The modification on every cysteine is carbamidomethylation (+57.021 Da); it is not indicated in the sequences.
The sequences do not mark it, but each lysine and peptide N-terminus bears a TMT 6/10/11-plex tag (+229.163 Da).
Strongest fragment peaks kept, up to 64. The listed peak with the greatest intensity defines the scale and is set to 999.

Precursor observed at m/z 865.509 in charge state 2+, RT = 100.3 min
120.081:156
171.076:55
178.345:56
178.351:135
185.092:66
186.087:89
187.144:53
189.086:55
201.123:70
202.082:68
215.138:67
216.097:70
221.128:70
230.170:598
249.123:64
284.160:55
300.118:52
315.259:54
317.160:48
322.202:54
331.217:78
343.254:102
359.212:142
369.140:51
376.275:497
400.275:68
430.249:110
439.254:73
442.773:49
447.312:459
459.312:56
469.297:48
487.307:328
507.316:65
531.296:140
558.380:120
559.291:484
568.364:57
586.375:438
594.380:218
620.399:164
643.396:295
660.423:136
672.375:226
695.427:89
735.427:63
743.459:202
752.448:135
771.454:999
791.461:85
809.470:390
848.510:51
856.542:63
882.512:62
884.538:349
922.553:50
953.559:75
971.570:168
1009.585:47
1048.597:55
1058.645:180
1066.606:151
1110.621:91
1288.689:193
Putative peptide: EAELPLLDLMK
Est. probability: 70%
Other possibilities: EAELPLIDLMK (prob. 25%)
Marked peaks (top candidate):
120.081:156 unknown
171.076:55 unknown
178.345:56 unknown
178.351:135 unknown
185.092:66 unknown
186.087:89 unknown
187.144:53 unknown
189.086:55 unknown
201.123:70 unknown
202.082:68 unknown
215.138:67 unknown
216.097:70 unknown
221.128:70 unknown
230.170:598 whole tag
249.123:64 unknown
284.160:55 unknown
300.118:52 unknown
315.259:54 unknown
317.160:48 unknown
322.202:54 unknown
331.217:78 a1
343.254:102 unknown
359.212:142 b1
369.140:51 unknown
376.275:497 y1
400.275:68 unknown
430.249:110 b2
439.254:73 int(PLLD)
442.773:49 unknown
447.312:459 unknown
459.312:56 unknown
469.297:48 unknown
487.307:328 unknown
507.316:65 y2
531.296:140 a3
558.380:120 unknown
559.291:484 b3
568.364:57 unknown
586.375:438 unknown
594.380:218 unknown
620.399:164 y3
643.396:295 unknown
660.423:136 unknown
672.375:226 b4
695.427:89 unknown
735.427:63 y4
743.459:202 unknown
752.448:135 unknown
771.454:999 unknown
791.461:85 unknown
809.470:390 unknown
848.510:51 y5
856.542:63 unknown
882.512:62 b6
884.538:349 unknown
922.553:50 unknown
953.559:75 unknown
971.570:168 unknown
1009.585:47 unknown
1048.597:55 unknown
1058.645:180 y7
1066.606:151 unknown
1110.621:91 b8
1288.689:193 unknown

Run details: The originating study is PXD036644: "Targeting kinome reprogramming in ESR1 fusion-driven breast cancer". The study covers Homo sapiens and Mus musculus. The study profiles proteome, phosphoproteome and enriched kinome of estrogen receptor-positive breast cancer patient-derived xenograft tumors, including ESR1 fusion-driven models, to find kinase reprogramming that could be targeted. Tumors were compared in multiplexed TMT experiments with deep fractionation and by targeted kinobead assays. Recorded for this sample: material: patient-derived xenograft tumor; clinical group: ER-positive breast cancer; fraction: 05. Peptides were generated by digestion with trypsin. Instrument used: LTQ Orbitrap. Fragmentation used: HCD.